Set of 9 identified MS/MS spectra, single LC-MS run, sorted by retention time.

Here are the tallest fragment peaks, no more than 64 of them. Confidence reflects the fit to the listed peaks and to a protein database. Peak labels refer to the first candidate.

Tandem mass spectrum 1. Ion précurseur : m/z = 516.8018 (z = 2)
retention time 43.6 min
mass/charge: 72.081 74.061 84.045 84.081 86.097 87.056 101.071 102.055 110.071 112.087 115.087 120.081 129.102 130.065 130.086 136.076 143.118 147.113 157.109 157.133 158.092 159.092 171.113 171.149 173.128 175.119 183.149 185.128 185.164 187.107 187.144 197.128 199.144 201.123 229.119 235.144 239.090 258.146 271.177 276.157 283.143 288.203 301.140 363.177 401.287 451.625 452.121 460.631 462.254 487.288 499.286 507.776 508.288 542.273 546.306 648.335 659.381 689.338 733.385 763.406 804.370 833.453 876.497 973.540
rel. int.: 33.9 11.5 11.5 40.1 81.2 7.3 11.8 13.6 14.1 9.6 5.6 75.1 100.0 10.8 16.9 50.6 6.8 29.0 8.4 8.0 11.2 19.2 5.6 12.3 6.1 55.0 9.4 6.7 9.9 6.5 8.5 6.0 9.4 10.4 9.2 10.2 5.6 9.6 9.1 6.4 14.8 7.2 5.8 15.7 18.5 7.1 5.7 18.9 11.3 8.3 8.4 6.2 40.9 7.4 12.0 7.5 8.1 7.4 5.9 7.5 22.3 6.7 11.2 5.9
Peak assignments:
175.12 y1
763.41 y6
876.50 y7
546.31 b4
659.38 b5
157.11 y1-H2O
158.09 y1-NH3
508.29 precursor-NH3 2+
84.05 Imm-E-H2O
86.10 Imm-L/I
101.07 Imm-Q
102.06 Imm-E
112.09 Imm-R-NH3
120.08 Imm-F
Peptide: RIFELQAR - secure, 99%
Error: +1.4 ppm

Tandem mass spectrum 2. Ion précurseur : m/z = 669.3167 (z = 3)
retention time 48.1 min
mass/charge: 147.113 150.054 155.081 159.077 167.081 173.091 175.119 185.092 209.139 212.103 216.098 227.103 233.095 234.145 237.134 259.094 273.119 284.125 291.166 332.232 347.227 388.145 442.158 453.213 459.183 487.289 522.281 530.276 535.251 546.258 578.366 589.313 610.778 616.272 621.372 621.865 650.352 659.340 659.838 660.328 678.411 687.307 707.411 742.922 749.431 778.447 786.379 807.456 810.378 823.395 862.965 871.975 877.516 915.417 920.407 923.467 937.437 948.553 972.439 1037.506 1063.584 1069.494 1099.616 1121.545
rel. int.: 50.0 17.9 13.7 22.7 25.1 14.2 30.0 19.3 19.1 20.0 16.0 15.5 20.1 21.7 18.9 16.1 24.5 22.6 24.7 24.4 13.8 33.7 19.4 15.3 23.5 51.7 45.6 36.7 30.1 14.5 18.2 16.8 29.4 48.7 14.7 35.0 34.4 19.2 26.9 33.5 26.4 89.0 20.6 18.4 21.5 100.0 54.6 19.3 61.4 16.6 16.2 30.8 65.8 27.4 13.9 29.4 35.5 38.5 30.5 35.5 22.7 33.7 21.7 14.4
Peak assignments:
175.12 y1
453.21 y3
616.27 y4
687.31 y5
786.38 y6
915.42 y7
972.44 y8
1069.49 y9
535.25 y9 2+
823.40 b7
937.44 b8
546.26 b10 2+
610.78 b11 2+
273.12 y2-NH3
920.41 b8-NH3
173.09 a2
284.13 int. PGE
442.16 int. YYD
Peptide: AEDHKELNPGEVAYYDR - secure, 99%
Error: +5.2 ppm

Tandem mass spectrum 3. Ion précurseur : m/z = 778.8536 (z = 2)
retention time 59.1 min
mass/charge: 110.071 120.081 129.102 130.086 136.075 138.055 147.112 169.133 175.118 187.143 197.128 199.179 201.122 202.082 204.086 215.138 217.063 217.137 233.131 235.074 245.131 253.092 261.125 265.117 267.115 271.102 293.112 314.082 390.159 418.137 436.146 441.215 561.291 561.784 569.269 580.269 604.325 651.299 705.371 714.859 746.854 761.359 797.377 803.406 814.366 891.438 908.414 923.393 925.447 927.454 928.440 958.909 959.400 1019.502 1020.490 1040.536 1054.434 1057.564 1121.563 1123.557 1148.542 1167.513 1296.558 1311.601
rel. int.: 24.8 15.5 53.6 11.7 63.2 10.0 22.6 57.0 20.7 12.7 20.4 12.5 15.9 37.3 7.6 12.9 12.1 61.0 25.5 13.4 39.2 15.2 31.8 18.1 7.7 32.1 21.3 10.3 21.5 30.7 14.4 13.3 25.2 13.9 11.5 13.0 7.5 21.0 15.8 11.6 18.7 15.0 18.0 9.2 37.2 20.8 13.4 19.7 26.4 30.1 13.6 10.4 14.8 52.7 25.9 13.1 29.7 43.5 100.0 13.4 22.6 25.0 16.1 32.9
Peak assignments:
147.11 y1
441.22 y3
569.27 y4
797.38 y6
925.45 y7
1121.56 y9
561.29 y9 2+
202.08 b2
436.15 b4
129.10 y1-H2O
130.09 y1-NH3
908.41 y7-NH3
1057.56 y9-CH4SO
271.10 b3-H2O
418.14 b4-H2O
746.85 precursor-CH4SO 2+
120.08 Imm-F
Peptide: NSSM(ox)PVQDIQM(ox)FK - probable, 90%
Error: -5.4 ppm
Apparently also in the isolation window: VGSSADILYASSGSSR/2 at m/z 778.88, with y1 175.12, y6 580.27, y7 651.30, y8 814.37, y9 927.45, y10 1040.54

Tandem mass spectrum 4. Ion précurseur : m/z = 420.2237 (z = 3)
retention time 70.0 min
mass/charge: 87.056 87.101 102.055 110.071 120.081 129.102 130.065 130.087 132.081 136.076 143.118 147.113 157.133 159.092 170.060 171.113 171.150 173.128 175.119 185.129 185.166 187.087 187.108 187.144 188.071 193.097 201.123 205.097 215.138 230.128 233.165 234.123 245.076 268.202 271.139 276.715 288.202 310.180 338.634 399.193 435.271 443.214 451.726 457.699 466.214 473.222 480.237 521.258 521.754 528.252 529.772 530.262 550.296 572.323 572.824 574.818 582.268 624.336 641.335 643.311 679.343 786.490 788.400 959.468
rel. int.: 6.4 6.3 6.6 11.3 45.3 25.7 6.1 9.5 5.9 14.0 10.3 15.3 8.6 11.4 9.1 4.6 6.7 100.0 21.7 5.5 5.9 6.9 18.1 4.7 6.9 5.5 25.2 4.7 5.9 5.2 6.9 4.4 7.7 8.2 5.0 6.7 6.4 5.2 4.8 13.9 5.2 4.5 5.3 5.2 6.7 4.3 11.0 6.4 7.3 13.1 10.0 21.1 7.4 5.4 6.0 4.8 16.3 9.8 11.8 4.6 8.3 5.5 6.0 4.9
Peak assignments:
175.12 y1
528.25 y4
641.34 y5
788.40 y6
451.73 y7 2+
959.47 y8
480.24 y8 2+
529.77 y9 2+
201.12 b2
443.21 y7-NH3 2+
521.26 y9-NH3 2+
173.13 a2
271.14 int. VGN
87.06 Imm-N
102.06 Imm-E
110.07 Imm-H
120.08 Imm-F
Peptide: SIVGNFLEHSR - secure, 99%
Error: +2.1 ppm

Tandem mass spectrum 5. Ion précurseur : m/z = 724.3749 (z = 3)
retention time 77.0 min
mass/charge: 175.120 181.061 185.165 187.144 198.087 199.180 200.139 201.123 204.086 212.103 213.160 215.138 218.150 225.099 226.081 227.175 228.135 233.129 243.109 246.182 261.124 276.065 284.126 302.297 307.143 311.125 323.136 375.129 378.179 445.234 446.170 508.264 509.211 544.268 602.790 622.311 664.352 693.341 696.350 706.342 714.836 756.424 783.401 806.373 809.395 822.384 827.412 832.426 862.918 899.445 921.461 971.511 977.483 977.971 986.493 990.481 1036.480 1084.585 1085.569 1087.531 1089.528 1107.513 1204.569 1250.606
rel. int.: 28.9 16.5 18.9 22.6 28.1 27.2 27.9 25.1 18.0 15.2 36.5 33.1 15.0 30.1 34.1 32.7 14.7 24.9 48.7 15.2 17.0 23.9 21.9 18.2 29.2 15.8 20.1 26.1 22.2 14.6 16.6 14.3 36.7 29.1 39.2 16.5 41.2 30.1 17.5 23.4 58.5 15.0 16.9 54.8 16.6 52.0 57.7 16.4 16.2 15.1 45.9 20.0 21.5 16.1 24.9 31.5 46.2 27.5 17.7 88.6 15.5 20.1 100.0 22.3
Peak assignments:
246.18 y2
508.26 y4
664.35 y6
827.41 y7
990.48 y8
1087.53 y9
544.27 y9 2+
1250.61 y10
986.49 y16 2+
200.14 b2
1084.59 b9
832.43 b14 2+
977.48 y16-H2O 2+
977.97 y16-NH3 2+
Peptide: AKEILHTQYPYYGVMMVK - probable, 90%
Error: +3.4 ppm

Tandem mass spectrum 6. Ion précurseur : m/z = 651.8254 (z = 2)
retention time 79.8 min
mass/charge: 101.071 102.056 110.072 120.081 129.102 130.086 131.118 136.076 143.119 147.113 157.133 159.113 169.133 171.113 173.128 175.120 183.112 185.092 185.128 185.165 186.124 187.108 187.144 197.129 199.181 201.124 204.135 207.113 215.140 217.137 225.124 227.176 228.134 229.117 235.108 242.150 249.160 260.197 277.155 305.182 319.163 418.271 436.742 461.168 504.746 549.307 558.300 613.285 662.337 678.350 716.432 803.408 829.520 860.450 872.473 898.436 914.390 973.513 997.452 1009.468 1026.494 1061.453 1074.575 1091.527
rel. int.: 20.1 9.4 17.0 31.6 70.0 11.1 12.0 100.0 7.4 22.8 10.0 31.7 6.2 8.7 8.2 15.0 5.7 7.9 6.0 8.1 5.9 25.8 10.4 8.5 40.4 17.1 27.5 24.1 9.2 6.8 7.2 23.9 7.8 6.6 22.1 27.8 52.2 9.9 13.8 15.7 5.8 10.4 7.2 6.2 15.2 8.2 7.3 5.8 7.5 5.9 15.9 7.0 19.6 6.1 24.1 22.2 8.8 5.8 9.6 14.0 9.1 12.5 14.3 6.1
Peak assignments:
147.11 y1
204.14 y2
305.18 y3
418.27 y4
549.31 y5
678.35 y6
898.44 y8
1026.49 y9
277.16 b2
129.10 y1-H2O
130.09 y1-NH3
186.12 y2-H2O
187.11 y2-NH3
1009.47 y9-NH3
504.75 y9-H2O 2+
249.16 a2
101.07 Imm-Q
102.06 Imm-E
136.08 Imm-Y
Peptide: YLQGYEMLTGK - secure, 99%
Error: +2.8 ppm

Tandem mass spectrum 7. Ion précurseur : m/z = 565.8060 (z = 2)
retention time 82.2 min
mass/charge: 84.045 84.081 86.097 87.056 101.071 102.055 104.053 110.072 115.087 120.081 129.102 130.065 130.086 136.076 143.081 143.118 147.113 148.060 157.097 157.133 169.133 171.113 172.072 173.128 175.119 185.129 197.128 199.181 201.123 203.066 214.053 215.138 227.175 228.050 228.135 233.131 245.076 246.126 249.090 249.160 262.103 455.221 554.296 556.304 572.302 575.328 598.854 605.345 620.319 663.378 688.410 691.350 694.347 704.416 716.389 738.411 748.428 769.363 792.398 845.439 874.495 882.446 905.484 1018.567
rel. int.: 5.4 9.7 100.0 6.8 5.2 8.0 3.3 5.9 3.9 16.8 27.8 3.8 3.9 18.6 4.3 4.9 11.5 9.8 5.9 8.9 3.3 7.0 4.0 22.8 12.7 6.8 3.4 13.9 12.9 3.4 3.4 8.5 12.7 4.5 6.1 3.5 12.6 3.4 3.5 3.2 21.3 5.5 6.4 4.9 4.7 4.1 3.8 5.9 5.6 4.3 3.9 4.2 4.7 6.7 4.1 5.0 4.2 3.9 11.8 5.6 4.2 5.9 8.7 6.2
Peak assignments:
175.12 y1
575.33 y4
688.41 y5
143.08 b2
115.09 a2
86.10 Imm-L/I
87.06 Imm-N
Peptide: AANDALWTLR - probable, 90%
Error: +8.3 ppm

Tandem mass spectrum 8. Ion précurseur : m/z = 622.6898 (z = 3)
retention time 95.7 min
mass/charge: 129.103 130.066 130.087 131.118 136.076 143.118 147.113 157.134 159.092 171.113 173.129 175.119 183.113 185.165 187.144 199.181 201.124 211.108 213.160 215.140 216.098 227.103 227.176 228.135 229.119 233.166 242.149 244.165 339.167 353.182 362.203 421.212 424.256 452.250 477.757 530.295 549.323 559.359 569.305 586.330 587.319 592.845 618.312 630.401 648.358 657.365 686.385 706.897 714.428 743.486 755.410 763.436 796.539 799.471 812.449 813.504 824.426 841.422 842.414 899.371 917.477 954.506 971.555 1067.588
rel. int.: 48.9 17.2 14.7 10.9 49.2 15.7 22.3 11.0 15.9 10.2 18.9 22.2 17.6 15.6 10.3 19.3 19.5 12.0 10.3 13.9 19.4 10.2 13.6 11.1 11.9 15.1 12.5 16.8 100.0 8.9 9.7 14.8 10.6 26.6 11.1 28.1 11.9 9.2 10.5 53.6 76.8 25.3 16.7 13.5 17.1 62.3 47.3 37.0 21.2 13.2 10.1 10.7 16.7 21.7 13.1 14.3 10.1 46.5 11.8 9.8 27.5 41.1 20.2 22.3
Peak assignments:
147.11 y1
362.20 y4
530.30 y6
587.32 y7
686.39 y8
799.47 y9
841.42 b8
421.21 b8 2+
954.51 b9
477.76 b9 2+
1067.59 b10
129.10 y1-H2O
130.09 y1-NH3
569.31 y7-H2O
216.10 int. GTG
136.08 Imm-Y
Peptide: THTLPAYGLLLVGPAGTGK - probable, 90%
Error: +3.5 ppm

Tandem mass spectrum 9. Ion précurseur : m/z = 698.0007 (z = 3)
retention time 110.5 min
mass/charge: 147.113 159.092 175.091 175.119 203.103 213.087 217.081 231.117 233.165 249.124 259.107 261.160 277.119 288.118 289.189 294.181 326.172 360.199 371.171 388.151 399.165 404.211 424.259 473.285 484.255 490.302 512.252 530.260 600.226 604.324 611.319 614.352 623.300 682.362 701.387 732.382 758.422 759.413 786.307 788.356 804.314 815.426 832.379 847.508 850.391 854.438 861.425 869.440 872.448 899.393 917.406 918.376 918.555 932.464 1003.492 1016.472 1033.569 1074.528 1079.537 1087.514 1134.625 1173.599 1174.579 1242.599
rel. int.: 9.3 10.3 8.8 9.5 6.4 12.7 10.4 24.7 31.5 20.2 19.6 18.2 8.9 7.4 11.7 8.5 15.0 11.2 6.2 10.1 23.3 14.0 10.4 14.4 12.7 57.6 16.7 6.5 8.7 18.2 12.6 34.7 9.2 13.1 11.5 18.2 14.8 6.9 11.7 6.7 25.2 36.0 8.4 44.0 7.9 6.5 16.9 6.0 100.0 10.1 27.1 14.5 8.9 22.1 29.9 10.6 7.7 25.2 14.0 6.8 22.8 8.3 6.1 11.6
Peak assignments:
175.12 y1
360.20 y3
473.29 y4
604.32 y5
732.38 y6
861.43 y7
932.46 y8
1079.54 y9
1242.60 y10
850.39 b9
213.09 b2-H2O
832.38 b9-H2O
203.10 a2
Peptide: TEATGYGAVYFAEQMLNAR - secure, 99%
Error: +3.4 ppm

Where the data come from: The proteins were cleaved with trypsin.